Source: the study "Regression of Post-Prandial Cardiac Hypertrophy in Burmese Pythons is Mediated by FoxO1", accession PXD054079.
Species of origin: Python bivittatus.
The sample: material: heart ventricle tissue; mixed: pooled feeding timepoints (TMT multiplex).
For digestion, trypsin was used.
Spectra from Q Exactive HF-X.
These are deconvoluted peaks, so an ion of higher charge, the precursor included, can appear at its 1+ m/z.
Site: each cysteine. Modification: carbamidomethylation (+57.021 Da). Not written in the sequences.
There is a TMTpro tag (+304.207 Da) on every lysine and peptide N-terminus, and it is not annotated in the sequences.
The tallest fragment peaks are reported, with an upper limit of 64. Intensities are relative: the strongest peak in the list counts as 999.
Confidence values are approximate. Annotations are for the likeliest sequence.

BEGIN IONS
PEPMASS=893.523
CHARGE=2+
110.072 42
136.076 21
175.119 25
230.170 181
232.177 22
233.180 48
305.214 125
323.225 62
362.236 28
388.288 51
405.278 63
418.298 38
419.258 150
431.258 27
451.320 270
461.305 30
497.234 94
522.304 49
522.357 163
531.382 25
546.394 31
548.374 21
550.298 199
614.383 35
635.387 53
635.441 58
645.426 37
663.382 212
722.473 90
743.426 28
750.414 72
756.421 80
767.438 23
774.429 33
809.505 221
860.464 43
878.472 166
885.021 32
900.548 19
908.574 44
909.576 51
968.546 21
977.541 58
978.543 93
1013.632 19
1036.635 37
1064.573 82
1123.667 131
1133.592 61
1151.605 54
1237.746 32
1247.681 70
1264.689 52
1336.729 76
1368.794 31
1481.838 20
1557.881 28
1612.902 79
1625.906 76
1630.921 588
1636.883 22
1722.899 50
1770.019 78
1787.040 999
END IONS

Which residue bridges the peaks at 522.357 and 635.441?
Here the gap is 113.084, a match for leucine or isoleucine (L/I) with its residue mass of 113.084.

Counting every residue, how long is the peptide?
A total of 11 residues.

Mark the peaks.
mz,ion
451.320,y1 +K
522.357,y2 +A
635.441,y3 +L
722.473,y4 +S
809.505,y5 +S
908.574,y6 +V
1036.635,y7 +Q
1123.667,y8 +S
419.258,b1 +N
550.298,b2 +M
663.382,b3 +I
750.414,b4 +S
878.472,b5 +Q
977.541,b6 +V
1064.573,b7 +S
1151.605,b8 +S
1264.689,b9 +L
860.464,b5-H2O
1133.592,b8-H2O
522.304,a2
635.387,a3
305.214,cleaved tag

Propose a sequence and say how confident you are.
NMISQVSSLAK
Posterior probability: 99%
Also possible: n/a

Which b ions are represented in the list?
b1, b2, b3, b4, b5, b6, b7, b8 and b9.

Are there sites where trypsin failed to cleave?
No missed cleavages.